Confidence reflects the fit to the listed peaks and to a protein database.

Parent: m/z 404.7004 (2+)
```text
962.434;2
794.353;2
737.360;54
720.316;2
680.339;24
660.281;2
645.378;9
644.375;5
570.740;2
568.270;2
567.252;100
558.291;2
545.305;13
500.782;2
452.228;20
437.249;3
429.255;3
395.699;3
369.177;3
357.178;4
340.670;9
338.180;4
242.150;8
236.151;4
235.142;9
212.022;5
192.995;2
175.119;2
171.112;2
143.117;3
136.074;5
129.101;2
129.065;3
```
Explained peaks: 175.119 [y1 +R]; 338.180 [y2 +Y]; 452.228 [y3 +N]; 567.252 [y4 +D]; 680.339 [y5 +L]; 340.670 [y5²⁺]; 737.360 [y6 +G]; 369.177 [y6²⁺]; 129.065 [b2 +AG]; 242.150 [b3 +L]; 357.178 [b4 +D]; 395.699 [prec-H2O²⁺]; 143.117 [int(GL-CO)]; 171.112 [int(GL)]; 136.074 [Y immonium]
Top hit: AGLDNYR [firm, 99%]
Mods: none; Theoretical neutral mass: 807.3875 Da; Intensity explained: 78%; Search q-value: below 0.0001; Source protein: Lysozyme-like protein 1 (LOC100517051, A0A8D0UA14)

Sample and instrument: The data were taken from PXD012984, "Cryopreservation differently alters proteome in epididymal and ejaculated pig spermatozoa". Source organism: Sus scrofa domesticus. Conditions of this sample: material: spermatozoa. The proteins were cleaved with trypsin. Instrument = TripleTOF 5600.